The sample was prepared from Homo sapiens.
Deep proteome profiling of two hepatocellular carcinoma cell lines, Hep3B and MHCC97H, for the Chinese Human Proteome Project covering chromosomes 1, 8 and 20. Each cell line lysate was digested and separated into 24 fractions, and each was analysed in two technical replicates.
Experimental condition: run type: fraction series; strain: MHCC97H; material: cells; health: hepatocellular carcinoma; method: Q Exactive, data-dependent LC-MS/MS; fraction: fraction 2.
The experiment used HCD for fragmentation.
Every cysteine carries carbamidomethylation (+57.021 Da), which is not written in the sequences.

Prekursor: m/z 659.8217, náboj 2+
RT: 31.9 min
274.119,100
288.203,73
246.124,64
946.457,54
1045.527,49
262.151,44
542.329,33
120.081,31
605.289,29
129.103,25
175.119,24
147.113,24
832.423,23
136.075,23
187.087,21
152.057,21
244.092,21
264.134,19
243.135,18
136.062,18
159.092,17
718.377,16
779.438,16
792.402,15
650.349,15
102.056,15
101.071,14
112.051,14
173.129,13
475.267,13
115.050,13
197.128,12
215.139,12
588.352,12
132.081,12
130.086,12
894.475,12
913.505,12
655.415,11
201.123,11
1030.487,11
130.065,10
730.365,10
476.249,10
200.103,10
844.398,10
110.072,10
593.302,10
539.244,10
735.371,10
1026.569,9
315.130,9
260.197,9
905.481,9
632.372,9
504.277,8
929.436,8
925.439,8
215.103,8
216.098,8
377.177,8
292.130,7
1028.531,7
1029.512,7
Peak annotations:
m/z 175.119: y1 +R
m/z 262.151: y2 +S
m/z 377.177: y3 +D
m/z 476.249: y4 +V
m/z 605.289: y5 +E
m/z 718.377: y6 +L
m/z 832.423: y7 +N
m/z 946.457: y8 +N
m/z 1045.527: y9 +V
m/z 274.119: b2 +SW
m/z 929.436: y8-NH3
m/z 925.439: b8-NH3
m/z 246.124: a2
m/z 102.056: Imm-E
m/z 159.092: Imm-W
Best hit: SWVNNLEVDSR [high]
Modified residues: none
Chemical formula: C56H87N17O20
Calculated mass: 1317.6313 Da
Error: -1.9 ppm
Protein: UDP-glucose:glycoprotein glucosyltransferase 1 (UGGT1, Q9NYU2)
Precursor neutral mass: 1317.629 Da
Residues whose order the peaks leave open: S1-W2